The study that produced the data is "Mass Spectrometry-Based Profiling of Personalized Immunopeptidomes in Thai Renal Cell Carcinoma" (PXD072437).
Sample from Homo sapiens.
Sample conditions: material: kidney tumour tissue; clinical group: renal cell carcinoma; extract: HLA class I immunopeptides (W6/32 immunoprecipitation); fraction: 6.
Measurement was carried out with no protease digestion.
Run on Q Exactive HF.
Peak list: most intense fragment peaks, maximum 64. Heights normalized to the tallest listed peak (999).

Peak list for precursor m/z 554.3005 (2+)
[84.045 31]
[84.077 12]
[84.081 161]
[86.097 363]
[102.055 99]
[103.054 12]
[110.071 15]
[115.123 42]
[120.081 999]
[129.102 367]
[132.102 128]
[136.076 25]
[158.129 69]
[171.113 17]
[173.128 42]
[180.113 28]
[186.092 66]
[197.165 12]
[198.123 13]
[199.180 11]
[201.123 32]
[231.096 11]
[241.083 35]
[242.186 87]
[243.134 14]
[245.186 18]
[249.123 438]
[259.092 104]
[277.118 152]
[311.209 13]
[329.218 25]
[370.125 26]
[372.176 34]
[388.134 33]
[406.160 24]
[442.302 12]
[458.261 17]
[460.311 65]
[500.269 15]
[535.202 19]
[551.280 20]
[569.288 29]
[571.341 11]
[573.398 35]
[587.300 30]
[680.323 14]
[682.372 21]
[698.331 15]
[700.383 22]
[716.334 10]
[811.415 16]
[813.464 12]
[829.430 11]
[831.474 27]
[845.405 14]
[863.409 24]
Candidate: FEEELKSLL
Confidence in the match: firm, 99%
Modified residues: none | Chemical formula: C51H82N10O17 | Calculated mass: 1106.5859 Da | Intensity explained: 78% | Cleavages seen: 6 of 8 | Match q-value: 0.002
Peaks accounted for:
- y1, 132.102
- y2, 245.186
- y4, 460.311
- y5, 573.398
- y7, 831.474
- b2, 277.118
- b3, 406.160
- b4, 535.202
- b7, 863.409
- y4-H2O, 442.302
- y7-H2O, 813.464
- b7-H2O, 845.405
- a2, 249.123
- int. SL-CO, 173.128
- int. SL, 201.123
- int. EE-CO, 231.096
- int. EE-H2O, 241.083
- int. LK, 242.186
- int. EL, 243.134
- int. EE, 259.092
- int. LKS-H2O, 311.209
- int. LKS, 329.218
- int. EEE-H2O, 370.125
- int. EEL, 372.176
- int. EEE, 388.134
- int. ELKS, 458.261
- int. EELK, 500.269
- imm E-H2O, 84.045
- imm K-NH3, 84.081
- imm L/I, 86.097
- imm E, 102.055
- imm F, 120.081